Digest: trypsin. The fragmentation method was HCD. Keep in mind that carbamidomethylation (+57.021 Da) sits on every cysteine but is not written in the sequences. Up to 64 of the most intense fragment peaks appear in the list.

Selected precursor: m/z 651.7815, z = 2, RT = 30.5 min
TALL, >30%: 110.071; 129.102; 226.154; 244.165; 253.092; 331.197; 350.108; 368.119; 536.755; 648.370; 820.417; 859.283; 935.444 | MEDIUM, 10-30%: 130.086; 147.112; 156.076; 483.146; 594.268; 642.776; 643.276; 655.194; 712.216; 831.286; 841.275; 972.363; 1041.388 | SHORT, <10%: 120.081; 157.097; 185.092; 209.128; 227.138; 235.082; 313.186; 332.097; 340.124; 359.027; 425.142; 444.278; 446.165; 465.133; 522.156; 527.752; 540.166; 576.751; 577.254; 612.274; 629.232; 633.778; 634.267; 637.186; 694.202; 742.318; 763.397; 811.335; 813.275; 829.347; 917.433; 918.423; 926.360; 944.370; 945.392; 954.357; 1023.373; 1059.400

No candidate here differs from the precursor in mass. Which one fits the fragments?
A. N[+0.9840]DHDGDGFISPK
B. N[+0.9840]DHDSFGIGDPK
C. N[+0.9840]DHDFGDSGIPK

N[+0.9840]DHDGDGFISPK (A).

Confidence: 0.99
Assignments: 110.07 H immonium, 120.08 F immonium, 129.10 y1-H2O+, 130.09 y1-NH3+, 147.11 y1+, 157.10 internal SP-CO, 185.09 internal SP, 226.15 y2-H2O+, 227.14 y2-NH3+, 244.17 y2+, 253.09 internal DH, 313.19 y3-H2O+, 331.20 y3+, 340.12 a3+, 350.11 b3-H2O+, 368.12 b3+, 425.14 internal DHDG, 444.28 y4+, 465.13 b4-H2O+, 483.15 b4+, 522.16 b5-H2O+, 527.75 y10-H2O++, 536.76 y10++, 540.17 b5+, 594.27 y11++, 637.19 b6-H2O+, 642.78 p-H2O++, 643.28 p-H2O++ iso1, 648.37 y6+, 655.19 b6+, 694.20 b7-H2O+, 712.22 b7+, 763.40 y7+, 820.42 y8+, 831.29 a8+, 841.28 b8-H2O+, 859.28 b8+, 917.43 y9-H2O+, 918.42 y9-NH3+, 935.44 y9+, 944.37 a9+, 954.36 b9-H2O+, 972.36 b9+, 1041.39 b10-H2O+, 1059.40 b10+